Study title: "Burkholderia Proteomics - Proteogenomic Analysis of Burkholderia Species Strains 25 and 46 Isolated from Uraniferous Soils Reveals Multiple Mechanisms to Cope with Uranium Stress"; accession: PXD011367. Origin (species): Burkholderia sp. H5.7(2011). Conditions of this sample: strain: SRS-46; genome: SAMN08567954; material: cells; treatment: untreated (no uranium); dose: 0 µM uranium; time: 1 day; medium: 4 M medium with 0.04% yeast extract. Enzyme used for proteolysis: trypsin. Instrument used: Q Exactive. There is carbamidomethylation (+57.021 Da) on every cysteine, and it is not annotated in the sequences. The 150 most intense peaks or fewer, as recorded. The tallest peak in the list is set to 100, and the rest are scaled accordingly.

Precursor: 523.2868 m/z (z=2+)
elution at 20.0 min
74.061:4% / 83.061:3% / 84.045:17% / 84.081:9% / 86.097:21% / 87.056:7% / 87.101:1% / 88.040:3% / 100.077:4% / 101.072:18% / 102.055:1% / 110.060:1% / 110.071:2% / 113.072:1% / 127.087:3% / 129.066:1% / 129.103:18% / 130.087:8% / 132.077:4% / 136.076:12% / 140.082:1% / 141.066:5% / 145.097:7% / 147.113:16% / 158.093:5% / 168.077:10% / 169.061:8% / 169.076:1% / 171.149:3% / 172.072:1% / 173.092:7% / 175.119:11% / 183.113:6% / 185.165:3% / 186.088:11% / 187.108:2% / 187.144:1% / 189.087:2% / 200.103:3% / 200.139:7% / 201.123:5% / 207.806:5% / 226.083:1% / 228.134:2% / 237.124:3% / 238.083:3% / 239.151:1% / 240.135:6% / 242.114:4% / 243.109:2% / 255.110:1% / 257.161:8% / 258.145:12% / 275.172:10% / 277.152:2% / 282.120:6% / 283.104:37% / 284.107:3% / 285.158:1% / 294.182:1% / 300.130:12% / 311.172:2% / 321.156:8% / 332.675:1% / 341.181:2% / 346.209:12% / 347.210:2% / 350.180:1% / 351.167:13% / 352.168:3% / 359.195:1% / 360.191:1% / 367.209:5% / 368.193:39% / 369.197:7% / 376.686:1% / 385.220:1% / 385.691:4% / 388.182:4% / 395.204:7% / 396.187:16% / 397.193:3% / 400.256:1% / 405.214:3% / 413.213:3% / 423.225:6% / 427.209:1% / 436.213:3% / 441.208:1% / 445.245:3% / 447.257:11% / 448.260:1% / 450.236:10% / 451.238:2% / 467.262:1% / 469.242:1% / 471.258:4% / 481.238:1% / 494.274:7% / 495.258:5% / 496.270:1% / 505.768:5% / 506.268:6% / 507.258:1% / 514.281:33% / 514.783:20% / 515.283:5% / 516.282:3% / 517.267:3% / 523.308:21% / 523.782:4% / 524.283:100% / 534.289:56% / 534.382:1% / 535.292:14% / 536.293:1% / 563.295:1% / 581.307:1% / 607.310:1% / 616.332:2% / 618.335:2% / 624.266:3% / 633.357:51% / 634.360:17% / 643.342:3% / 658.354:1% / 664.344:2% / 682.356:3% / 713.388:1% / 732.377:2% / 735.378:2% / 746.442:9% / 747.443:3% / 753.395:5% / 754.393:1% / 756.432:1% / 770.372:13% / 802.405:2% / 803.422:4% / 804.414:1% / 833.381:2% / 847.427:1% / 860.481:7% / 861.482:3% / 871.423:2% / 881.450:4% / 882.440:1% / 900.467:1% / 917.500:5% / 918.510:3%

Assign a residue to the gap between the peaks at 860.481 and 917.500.
That is a gap of 57.019, so it matches glycine (G) (residue mass 57.021).

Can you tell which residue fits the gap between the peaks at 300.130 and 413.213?
Observed difference: 113.083. Matching residue: leucine or isoleucine (L/I). Residue mass: 113.084.

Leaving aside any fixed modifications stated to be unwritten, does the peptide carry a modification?
Nope.

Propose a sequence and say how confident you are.
QGNIVSTAQK [0.99]

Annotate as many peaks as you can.
534.289 -> y5, 633.357 -> y6, 283.104 -> b3-NH3, 514.281 -> parent-H2O^2+, 86.097 -> immonium L/I, 514.783 -> parent-H2O^2+ iso1, 101.072 -> a1, 129.103 -> y1-H2O, 634.360 -> y6 iso1, 84.045 -> immonium Q-NH3, 396.187 -> b4-NH3, 147.113 -> y1, 535.292 -> y5 iso1, 300.130 -> b3, 258.145 -> y2-NH3, 346.209 -> y3, 186.088 -> b2, 447.257 -> y4, 275.172 -> y2, 168.077 -> b2-H2O, 746.442 -> y7, 84.081 -> immonium K-NH3, 169.061 -> b2-NH3, 257.161 -> y2-H2O, 130.087 -> y1-NH3, 395.204 -> b4-H2O, 145.097 -> int. TA-CO, 200.139 -> int. NI-CO, 173.092 -> int. TA, 494.274 -> b5-H2O, 87.056 -> immonium N, 860.481 -> y8, 282.120 -> b3-H2O, 917.500 -> y9, 158.093 -> a2, 753.395 -> b8-H2O, 515.283 -> parent-H2O^2+ iso2, 495.258 -> b5-NH3, 74.061 -> immonium T, 881.450 -> b9-H2O, 388.182 -> int. STAQ, 200.103 -> int. AQ, 397.193 -> b4-NH3 iso1, 918.510 -> y9 iso1, 747.443 -> y7 iso1, 284.107 -> b3-NH3 iso1, 861.482 -> y8 iso1, 517.267 -> y5-NH3, 682.356 -> b7-H2O, 413.213 -> b4, 187.108 -> int. VS, 228.134 -> int. NI, 189.087 -> int. ST, 347.210 -> y3 iso1, 616.332 -> y6-NH3, 754.393 -> b8-H2O iso1, 359.195 -> int. VSTA, 385.220 -> a4, 882.440 -> b9-NH3, 448.260 -> y4 iso1, 172.072 -> int. GN, 536.293 -> y5 iso2, 581.307 -> b6-H2O, 87.101 -> immonium L/I iso1, 285.158 -> int. GNI